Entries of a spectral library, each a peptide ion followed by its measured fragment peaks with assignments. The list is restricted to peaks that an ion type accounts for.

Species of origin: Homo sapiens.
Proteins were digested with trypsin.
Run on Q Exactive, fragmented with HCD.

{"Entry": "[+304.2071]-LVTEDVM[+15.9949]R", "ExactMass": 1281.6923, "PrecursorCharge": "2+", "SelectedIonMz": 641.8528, "mz": [609.854, 357.224, 175.119, 862.484, 305.214, 418.298, 517.367, 472.251, 933.557, 390.303, 158.092, 801.411, 421.222, 618.414, 258.156, 112.087, 102.055, 702.342, 747.457, 961.554], "I": [100, 97, 59, 46, 42, 41, 28, 22, 17, 16, 15, 13, 13, 12, 12, 11, 10, 10, 9, 9], "annotation": ["prec-CH4SO++", "y3-CH4SO", "y1", "b5", "cleaved tag", "b1", "b2", "y4-CH4SO", "a6", "a1", "y1-NH3", "y7-CH4SO", "y3", "b3", "y2-CH4SO", "imm(R-NH3)", "imm(E)", "y6-CH4SO", "b4", "b6"]}
Probability: 99%

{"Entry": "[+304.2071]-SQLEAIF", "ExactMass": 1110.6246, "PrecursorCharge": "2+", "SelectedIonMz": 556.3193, "mz": [520.305, 762.431, 633.389, 102.055, 120.081, 833.468, 392.246, 166.086, 605.394, 734.437, 157.134, 305.214, 502.294, 243.134, 492.309, 279.170, 805.474, 201.087, 101.071, 185.128, 173.092, 183.076], "I": [100, 71, 69, 39, 35, 26, 18, 12, 12, 11, 10, 9, 9, 8, 7, 6, 5, 4, 4, 3, 2, 2], "annotation": ["b2", "b4", "b3", "imm(E)", "imm(F)", "b5", "b1", "y1", "a3", "a4", "internal AI-CO", "cleaved tag", "b2-H2O", "internal LE", "a2", "y2", "a5", "internal EA", "imm(Q)", "internal AI", "internal EA-CO", "internal EA-H2O"]}
Probability: 98%

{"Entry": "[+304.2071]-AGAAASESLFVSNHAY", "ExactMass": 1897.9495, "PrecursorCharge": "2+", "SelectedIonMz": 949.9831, "mz": [110.072, 646.384, 575.347, 209.103, 931.480, 376.252, 504.310, 390.177, 120.081, 305.214, 1062.576, 1209.643, 252.109, 339.142, 733.416, 1044.566, 433.274, 181.108, 348.257, 410.179, 1308.715, 591.252, 476.316, 321.131, 715.405, 323.146, 1034.580, 102.055, 224.114, 136.076, 844.450, 504.222], "I": [100, 36, 30, 27, 23, 21, 21, 21, 20, 19, 18, 16, 13, 13, 12, 12, 10, 8, 7, 7, 7, 7, 7, 6, 6, 6, 5, 5, 5, 4, 4, 4], "annotation": ["imm(H)", "b5", "b4", "internal HA", "b8-H2O", "b1", "b3", "y3", "imm(F)", "cleaved tag", "b9", "b10", "internal NH", "internal SNH", "b6", "b9-H2O", "b2", "internal HA-CO", "a1", "internal SNHA", "b11", "y5", "a3", "internal SNH-H2O", "b6-H2O", "internal NHA", "a9", "imm(E)", "internal NH-CO", "imm(Y)", "b7-H2O", "y4"]}
Probability: 99%